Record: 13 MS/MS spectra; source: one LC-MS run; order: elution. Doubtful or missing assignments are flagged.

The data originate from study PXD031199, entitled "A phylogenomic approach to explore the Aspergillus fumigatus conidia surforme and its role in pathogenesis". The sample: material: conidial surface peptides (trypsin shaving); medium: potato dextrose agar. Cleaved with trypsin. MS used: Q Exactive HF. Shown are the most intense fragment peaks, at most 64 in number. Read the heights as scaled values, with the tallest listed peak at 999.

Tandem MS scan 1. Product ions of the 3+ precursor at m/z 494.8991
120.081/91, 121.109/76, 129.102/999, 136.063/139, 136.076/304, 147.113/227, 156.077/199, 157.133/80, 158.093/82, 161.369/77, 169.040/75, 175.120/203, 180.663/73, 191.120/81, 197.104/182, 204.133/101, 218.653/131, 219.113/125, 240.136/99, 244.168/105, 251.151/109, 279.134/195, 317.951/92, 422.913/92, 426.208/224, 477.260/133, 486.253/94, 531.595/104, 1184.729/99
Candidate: no confident match

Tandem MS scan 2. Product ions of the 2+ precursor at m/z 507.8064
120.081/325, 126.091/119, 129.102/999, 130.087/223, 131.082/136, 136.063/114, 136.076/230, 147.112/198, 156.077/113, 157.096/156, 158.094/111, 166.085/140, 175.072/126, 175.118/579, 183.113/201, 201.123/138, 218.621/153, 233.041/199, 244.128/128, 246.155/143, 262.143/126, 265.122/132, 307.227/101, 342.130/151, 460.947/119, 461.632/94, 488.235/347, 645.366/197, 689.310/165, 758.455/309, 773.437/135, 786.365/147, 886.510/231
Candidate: unidentified

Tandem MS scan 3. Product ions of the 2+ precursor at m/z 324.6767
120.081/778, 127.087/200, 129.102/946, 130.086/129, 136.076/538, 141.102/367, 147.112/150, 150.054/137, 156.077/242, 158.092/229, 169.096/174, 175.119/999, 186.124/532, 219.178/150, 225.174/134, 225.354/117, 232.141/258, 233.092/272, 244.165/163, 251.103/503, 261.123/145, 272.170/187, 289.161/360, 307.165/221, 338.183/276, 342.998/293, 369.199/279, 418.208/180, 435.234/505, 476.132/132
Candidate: not identified

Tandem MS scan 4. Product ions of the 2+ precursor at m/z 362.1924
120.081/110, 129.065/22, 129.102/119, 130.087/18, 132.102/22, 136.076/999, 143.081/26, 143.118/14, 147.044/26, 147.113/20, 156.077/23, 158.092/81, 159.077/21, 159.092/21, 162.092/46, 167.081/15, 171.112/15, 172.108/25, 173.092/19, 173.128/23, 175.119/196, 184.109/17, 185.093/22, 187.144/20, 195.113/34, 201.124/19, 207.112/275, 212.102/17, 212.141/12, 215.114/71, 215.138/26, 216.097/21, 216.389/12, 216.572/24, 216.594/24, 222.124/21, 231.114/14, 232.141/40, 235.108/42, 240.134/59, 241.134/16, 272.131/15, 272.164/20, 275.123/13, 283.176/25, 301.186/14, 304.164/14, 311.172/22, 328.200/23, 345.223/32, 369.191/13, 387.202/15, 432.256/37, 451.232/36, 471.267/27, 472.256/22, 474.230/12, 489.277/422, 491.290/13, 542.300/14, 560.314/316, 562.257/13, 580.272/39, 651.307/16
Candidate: YAGSIGR [strong]
Precursor mass error: -1.2 ppm | Cleavages seen: 6 of 6
Ion assignments: 175.119: y1, 232.141: y2, 345.223: y3, 432.256: y4, 489.277: y5, 560.314: y6, 235.108: b2, 158.092: y1-NH3, 215.114: y2-NH3, 328.200: y3-NH3, 471.267: y5-H2O, 472.256: y5-NH3, 542.300: y6-H2O, 474.230: b5-H2O, 207.112: a2, 129.065: int. AG, 143.118: int. IG-CO, 171.112: int. IG, 173.128: int. SI-CO, 201.124: int. SI, 216.097: int. AGS, 136.076: immonium Y

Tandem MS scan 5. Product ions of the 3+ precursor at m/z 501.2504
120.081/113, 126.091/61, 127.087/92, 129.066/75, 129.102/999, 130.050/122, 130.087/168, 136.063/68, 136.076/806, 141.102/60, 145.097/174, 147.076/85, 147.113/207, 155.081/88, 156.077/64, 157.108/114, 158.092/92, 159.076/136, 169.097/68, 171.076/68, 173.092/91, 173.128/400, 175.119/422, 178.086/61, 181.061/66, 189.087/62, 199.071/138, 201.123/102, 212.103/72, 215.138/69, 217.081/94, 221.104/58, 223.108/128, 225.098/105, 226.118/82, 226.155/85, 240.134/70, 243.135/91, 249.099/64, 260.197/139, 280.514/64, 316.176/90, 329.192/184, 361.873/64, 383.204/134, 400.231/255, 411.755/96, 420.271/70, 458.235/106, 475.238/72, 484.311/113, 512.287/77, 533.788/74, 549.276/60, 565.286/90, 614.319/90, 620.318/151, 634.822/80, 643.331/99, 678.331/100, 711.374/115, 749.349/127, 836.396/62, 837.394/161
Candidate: (ac)-SSSDEDVVRRPGR [weak]
Ion assignments: 175.119: y1, 329.192: y3, 420.271: y7++, 643.331: y11++, 458.235: y12+++, 130.050: b1, 217.081: b2, 157.108: y1-H2O, 158.092: y1-NH3, 411.755: y7-NH3++, 533.788: y9-NH3++, 634.822: y11-NH3++, 678.331: y12-NH3++, 199.071: b2-H2O, 189.087: a2

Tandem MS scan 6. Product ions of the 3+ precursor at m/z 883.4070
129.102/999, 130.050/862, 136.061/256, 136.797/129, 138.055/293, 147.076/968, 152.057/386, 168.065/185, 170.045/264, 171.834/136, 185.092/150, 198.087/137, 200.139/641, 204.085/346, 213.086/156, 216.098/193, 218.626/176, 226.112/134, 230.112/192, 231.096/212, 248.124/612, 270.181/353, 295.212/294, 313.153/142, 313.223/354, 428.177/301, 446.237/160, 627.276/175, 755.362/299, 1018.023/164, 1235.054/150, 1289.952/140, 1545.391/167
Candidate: unidentified

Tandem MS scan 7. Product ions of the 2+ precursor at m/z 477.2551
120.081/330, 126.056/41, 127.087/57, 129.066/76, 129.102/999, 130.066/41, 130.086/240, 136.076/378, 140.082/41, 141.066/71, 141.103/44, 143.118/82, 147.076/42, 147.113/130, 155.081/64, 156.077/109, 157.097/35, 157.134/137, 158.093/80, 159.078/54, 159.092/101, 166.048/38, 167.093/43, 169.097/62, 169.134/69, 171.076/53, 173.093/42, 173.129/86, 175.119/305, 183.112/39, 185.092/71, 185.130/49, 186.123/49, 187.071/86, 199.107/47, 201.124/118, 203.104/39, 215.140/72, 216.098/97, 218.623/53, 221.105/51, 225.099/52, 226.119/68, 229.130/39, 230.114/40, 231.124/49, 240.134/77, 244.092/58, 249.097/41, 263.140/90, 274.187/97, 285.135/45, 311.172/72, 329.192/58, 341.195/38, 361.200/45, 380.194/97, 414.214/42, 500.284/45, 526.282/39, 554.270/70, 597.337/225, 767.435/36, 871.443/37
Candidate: ADGIPPEVR [strong]
Precursor mass error: -2.3 ppm | Cleavages seen: 6 of 8
Ion assignments: 175.119: y1, 274.187: y2, 500.284: y4, 597.337: y5, 767.435: y7, 187.071: b2, 244.092: b3, 158.093: y1-NH3, 159.078: a2, 216.098: a3

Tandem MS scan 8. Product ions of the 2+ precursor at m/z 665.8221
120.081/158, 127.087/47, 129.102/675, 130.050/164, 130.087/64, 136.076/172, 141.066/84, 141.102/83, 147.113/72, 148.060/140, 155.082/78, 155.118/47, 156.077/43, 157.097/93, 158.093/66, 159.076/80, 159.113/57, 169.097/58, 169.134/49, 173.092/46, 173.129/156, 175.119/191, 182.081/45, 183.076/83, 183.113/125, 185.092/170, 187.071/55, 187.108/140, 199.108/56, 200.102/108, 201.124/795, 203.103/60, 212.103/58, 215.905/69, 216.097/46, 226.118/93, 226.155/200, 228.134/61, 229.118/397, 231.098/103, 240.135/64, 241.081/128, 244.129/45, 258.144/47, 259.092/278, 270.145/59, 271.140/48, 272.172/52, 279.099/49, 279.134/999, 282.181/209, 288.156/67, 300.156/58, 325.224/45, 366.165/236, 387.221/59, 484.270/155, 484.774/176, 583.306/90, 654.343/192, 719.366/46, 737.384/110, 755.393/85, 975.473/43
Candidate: DLAPKVEEATEE [very weak]
Ion assignments: 148.060: y1, 229.118: b2, 300.156: b3, 130.050: y1-H2O, 259.092: y2-H2O, 201.124: a2, 282.181: int. LAP, 325.224: int. PKV, 583.306: int. PKVEE, 654.343: int. PKVEEA

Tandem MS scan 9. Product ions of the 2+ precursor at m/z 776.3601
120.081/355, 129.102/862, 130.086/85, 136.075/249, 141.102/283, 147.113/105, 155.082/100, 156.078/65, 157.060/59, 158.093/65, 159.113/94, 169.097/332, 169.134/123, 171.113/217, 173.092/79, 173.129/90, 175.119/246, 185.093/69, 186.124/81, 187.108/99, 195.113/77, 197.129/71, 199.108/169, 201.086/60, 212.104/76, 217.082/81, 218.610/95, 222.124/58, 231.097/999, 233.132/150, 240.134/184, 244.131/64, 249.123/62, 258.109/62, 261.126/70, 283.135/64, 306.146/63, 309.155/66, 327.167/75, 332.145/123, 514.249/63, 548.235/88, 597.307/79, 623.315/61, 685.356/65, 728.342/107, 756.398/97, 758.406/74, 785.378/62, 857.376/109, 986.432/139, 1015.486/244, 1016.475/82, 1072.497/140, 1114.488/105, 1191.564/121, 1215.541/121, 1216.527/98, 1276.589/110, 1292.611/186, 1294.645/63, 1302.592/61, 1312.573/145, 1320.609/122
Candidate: unassigned

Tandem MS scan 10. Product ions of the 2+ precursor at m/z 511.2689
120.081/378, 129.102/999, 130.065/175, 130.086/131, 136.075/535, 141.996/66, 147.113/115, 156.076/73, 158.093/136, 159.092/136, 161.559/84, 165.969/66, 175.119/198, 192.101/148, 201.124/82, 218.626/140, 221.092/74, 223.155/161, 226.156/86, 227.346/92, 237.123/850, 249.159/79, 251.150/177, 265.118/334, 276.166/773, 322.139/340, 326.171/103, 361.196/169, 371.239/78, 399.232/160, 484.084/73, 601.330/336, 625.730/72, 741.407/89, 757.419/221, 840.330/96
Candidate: TYGVPLDTR [moderate]
Ion assignments: 175.119: y1, 276.166: y2, 601.330: y5, 757.419: y7, 265.118: b2, 322.139: b3, 158.093: y1-NH3, 237.123: a2, 221.092: int. YG, 326.171: int. PLD, 136.075: immonium Y

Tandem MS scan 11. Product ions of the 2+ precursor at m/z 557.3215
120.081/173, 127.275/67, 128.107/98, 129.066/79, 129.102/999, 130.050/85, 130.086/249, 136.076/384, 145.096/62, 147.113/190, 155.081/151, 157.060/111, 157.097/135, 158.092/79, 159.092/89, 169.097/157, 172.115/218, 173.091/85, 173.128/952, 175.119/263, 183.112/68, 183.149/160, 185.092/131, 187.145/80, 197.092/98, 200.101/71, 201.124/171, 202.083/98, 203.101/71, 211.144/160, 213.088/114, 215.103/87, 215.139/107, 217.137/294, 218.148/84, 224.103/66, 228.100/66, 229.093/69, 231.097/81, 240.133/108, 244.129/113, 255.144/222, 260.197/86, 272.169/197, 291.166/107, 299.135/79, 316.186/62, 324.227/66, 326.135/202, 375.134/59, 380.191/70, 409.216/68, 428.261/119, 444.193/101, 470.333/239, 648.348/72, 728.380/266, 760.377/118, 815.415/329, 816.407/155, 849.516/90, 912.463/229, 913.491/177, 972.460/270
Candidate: not identified

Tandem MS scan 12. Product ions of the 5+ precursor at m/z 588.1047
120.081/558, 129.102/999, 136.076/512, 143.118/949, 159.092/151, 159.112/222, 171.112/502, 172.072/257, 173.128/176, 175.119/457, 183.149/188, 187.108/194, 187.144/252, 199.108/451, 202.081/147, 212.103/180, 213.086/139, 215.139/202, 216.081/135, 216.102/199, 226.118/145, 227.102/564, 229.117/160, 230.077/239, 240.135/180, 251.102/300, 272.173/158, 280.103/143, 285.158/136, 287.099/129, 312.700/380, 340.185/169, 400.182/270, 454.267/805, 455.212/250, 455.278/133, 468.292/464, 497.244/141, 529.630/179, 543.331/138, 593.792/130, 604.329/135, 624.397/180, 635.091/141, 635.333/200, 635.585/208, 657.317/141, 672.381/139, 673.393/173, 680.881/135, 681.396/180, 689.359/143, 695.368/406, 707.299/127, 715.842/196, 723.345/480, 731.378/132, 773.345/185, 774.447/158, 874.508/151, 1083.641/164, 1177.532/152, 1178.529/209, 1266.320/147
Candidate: no peptide assigned

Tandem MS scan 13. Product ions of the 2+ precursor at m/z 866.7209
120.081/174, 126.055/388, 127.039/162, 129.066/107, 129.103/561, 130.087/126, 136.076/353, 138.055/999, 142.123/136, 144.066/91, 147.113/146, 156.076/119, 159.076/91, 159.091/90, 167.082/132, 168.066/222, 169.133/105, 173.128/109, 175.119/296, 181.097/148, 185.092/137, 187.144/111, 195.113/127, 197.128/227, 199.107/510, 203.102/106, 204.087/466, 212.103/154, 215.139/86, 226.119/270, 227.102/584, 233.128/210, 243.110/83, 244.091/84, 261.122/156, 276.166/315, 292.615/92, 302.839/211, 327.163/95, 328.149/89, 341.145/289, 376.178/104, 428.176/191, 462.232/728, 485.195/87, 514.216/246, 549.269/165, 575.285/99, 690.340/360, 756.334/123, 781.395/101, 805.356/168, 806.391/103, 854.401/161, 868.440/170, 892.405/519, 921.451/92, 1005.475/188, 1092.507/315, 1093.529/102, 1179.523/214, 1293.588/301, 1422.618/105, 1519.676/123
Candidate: unidentified